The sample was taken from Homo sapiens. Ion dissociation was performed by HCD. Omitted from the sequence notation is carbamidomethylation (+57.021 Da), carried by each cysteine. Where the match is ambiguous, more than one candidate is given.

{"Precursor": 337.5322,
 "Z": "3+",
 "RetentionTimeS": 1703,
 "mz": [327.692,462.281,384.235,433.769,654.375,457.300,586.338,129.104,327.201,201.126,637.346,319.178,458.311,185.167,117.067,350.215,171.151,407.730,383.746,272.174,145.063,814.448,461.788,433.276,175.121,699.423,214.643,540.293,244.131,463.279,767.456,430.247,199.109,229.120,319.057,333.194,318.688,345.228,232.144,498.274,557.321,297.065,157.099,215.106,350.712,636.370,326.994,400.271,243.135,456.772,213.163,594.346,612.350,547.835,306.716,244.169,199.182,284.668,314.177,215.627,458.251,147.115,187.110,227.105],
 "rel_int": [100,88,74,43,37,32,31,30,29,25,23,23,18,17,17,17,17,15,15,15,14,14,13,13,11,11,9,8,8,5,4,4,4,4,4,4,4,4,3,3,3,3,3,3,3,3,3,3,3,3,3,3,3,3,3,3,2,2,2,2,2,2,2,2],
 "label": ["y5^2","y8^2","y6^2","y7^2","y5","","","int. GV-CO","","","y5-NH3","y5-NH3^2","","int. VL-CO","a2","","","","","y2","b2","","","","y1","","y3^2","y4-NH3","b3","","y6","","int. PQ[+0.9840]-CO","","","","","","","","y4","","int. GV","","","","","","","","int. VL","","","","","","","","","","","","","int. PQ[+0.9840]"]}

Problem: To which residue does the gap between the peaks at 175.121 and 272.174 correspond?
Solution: A difference of 97.053 is observed; it matches proline (P), residue mass 97.053.

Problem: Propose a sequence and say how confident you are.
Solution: SGVLPQ[+0.9840]RPR, 0.99